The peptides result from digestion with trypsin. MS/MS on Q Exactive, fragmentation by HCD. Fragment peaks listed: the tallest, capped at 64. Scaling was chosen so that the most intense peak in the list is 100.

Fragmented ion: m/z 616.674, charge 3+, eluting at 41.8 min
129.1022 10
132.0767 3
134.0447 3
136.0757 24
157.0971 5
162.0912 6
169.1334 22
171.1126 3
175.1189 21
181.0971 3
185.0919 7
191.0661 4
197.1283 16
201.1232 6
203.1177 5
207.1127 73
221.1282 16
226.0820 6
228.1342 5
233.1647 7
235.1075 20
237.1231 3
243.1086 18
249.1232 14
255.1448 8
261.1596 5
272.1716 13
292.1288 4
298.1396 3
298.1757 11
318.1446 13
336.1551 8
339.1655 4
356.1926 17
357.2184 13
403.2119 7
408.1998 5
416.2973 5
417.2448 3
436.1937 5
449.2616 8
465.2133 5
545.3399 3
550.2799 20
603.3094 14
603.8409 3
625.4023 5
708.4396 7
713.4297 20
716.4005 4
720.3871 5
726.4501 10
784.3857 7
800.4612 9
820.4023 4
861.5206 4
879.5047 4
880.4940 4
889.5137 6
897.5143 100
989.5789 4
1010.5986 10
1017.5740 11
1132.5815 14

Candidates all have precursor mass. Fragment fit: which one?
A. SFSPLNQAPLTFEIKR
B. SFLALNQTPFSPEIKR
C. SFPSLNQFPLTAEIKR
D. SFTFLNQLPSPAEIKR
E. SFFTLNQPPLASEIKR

The answer is D. b and y ions that find a matching peak: 4 for A, 4 for B, 4 for C, 11 for D and 5 for E.

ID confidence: 0.99
Fragment annotation: y1 175.1189 | y3 416.2973 | y4 545.3399 | y6 713.4297 | y6^2 357.2184 | y7 800.4612 | y8 897.5143 | y8^2 449.2616 | y9 1010.5986 | b2 235.1075 | b3 336.1551 | y8-H2O 879.5047 | y8-NH3 880.4940 | b3-H2O 318.1446 | b4-H2O 465.2133 | b7-H2O 820.4023 | a2 207.1127 | internal-PS-CO 157.0971 | internal-PS 185.0919 | internal-FT-CO 221.1282 | internal-LN 228.1342 | internal-FL-CO 233.1647 | internal-NQ 243.1086 | internal-FT 249.1232 | internal-FL 261.1596 | internal-PAE 298.1396 | internal-LPS 298.1757 | internal-LNQ 356.1926